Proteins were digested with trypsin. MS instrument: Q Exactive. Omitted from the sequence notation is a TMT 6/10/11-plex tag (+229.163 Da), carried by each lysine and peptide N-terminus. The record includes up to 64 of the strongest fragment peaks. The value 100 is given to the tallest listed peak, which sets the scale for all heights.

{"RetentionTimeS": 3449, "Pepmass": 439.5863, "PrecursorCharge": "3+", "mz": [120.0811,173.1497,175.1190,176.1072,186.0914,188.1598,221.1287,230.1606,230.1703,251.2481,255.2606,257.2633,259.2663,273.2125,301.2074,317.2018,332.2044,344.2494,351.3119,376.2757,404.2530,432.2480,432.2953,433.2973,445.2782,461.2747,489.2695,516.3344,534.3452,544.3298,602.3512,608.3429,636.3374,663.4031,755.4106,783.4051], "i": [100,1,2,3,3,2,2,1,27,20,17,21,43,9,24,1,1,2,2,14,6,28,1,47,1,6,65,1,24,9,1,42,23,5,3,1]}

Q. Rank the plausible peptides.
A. {"AMGFFTGK": "99%"}

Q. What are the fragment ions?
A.
120.0811 → Imm-F
489.2695 → b3
433.2973 → y2
608.3429 → a4
432.2480 → b2
230.1703 → cleaved tag
301.2074 → b1
534.3452 → y3
636.3374 → b4
376.2757 → y1
273.2125 → a1
461.2747 → a3
404.2530 → a2
663.4031 → y4-H2O
755.4106 → a5
516.3344 → y3-H2O
783.4051 → b5
332.2044 → y4-H2O^2+

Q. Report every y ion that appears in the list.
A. y1, y2 and y3.

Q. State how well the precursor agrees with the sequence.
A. Referenced to the computed m/z of 439.5861, the error is +0.5 ppm.

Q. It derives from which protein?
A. Late embryogenesis abundant protein ECP63-like domain-containing protein (KIW84_031478, A0A9D4XRX4, Pisum sativum), residues 333 to 340.